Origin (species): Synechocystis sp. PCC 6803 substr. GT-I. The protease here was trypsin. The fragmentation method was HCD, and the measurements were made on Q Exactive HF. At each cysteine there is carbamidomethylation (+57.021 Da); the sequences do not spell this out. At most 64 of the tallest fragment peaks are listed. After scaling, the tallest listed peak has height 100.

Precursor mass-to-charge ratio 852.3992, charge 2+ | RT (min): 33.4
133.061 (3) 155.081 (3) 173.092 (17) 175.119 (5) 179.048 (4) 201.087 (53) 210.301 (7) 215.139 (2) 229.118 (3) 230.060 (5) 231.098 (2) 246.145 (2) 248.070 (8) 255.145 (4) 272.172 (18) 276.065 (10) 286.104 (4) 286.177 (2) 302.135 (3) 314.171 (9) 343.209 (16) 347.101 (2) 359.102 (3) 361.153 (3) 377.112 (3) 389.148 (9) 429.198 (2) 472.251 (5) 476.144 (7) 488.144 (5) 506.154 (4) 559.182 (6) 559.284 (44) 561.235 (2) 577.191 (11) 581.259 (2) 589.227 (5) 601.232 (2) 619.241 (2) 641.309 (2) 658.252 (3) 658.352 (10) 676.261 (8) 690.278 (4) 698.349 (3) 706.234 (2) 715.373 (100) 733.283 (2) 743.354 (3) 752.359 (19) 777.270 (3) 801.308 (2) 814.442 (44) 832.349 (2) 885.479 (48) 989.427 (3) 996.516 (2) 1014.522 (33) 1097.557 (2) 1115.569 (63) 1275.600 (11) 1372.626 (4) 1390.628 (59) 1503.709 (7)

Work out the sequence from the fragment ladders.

The uncharged mass of the precursor at m/z 852.3992 (2+) is 1702.784 Da.

y ions read from the C-terminal end; the starting point is water plus a proton (19.018):
y1 175.119: +156.101 = R
y2 272.172: +97.053 = P
y3 343.209: +71.037 = A
y4 472.251: +129.042 = E
y5 559.284: +87.033 = S
y6 658.352: +99.068 = V
y7 715.373: +57.021 = G
y8 814.442: +99.069 = V
y9 885.479: +71.037 = A
y10 1014.522: +129.043 = E
y11 1115.569: +101.047 = T
y12 1275.600: +160.031 = C(+57.02)
y13 1390.628: +115.028 = maybe D
y14 1503.709: +113.081 = L/I
Between the last y ion and the whole peptide (MH+): 200.08 = possibly A + E

The b ladder begins at 1.007 (a proton) and is read from the N-terminus:
b2 201.087: +200.080 = possibly A + E
b3 314.171: +113.084 = L/I
b4 429.198: +115.027 = maybe D
b5 589.227: +160.029 = C(+57.02)
b6 690.278: +101.051 = T
b ion 989.427: +299.149 = possibly L/I + W

That gives {200.080}L{115.027}CTEAVGVSEAPR; these steps do not settle the rest. Leu and Ile weigh the same, so both are written L.

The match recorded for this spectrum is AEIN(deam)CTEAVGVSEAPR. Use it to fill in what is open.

The gap of 200.080 is AE, calculated 200.080.
The gap of 115.027 is N(deam), calculated 115.027.
Calculated mass 1702.783 Da; observed 1702.784 Da.

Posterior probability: 99%
Fragment annotation: 173.092 a_2, 175.119 y_1, 201.087 b_2, 229.118 internal IN(deam), 231.098 internal TE, 248.070 internal N(deam)C-28, 255.145 y_2-17, 272.172 y_2, 276.065 internal N(deam)C, 286.177 a_3, 302.135 internal TEA, 314.171 b_3, 343.209 y_3, 359.102 internal N(deam)CT-18, 377.112 internal N(deam)CT, 389.148 internal IN(deam)C, 429.198 b_4, 472.251 y_4, 506.154 internal N(deam)CTE, 559.284 y_5, 561.235 a_5, 589.227 b_5, 658.352 y_6, 690.278 b_6, 698.349 y_7-17, 715.373 y_7, 743.354 y_14-18^2+, 752.359 y_14^2+, 801.308 b_7-18, 814.442 y_8, 885.479 y_9, 989.427 b_9, 996.516 y_10-18, 1014.522 y_10, 1097.557 y_11-18, 1115.569 y_11, 1275.600 y_12, 1372.626 y_13-18, 1390.628 y_13, 1503.709 y_14